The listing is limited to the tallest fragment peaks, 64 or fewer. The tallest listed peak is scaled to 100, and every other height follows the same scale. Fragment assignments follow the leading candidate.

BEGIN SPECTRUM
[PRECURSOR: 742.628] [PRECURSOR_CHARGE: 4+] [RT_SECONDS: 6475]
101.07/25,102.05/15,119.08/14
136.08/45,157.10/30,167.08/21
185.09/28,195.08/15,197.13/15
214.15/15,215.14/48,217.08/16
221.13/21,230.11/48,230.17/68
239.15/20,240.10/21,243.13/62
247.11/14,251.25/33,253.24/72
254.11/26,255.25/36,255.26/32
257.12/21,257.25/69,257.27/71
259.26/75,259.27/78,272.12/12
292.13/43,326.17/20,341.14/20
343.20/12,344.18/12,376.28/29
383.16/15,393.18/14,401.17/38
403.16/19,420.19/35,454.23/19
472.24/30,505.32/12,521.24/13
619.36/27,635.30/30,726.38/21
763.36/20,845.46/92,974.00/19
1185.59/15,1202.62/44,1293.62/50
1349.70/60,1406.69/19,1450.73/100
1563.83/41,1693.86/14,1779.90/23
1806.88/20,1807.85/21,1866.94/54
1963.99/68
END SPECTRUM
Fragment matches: y1 +K(+229.16) 376.28 | y2 +E 505.32 | y3 +N 619.36 | y5 +PE 845.46 | y9 1349.70 | y11 +IT 1563.83 | y13 +SE 1779.90 | y14 +S 1866.94 | y15 +P 1963.99 | b2 +LE 243.13 | b3 +T 344.18 | b4 +Q 472.24 | b5 +Y 635.30 | b6 +Q 763.36 | b3-H2O 326.17 | b4-H2O 454.23 | a2 215.14 | internal PS-CO 157.10 | internal PS-H2O 167.08 | internal PS 185.09 | internal SE 217.08 | internal TQ 230.11 | internal PSS-H2O 254.11 | internal QQ 257.12 | internal PSS 272.12 | internal QY 292.13 | internal PEN 341.14 | internal TQY 393.18 | internal PSSE 401.17 | internal QYQ 420.19 | internal TQYQ 521.24 | imm(Q) 101.07 | imm(E) 102.05 | imm(Y) 136.08 | whole tag 230.17
Rank 1: LETQYQQLPSSEITFSNRPENEK(+229.16) (prob. 0.99)
Intensity explained: 55%
Bond coverage: 14 of 22
Source protein: Vitellinogen open beta-sheet domain-containing protein (MGAL_10B011716, A0A8B6HL13)
Position in protein: 1271-1293
Protein's organism: Mytilus galloprovincialis

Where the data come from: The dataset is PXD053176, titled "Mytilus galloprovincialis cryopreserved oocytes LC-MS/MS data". organism=Mytilus galloprovincialis. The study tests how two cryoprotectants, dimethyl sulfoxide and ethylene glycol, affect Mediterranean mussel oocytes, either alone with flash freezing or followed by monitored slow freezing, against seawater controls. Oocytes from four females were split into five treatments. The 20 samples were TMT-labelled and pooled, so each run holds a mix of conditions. The sample: material: oocytes; multiplexed conditions: seawater control, DMSO 1.5 M, ethylene glycol 1.5 M, each cryoprotectant with flash freezing or monitored slow freezing; fraction: 3. The digesting enzyme was trypsin. Data acquired on LTQ Orbitrap Elite.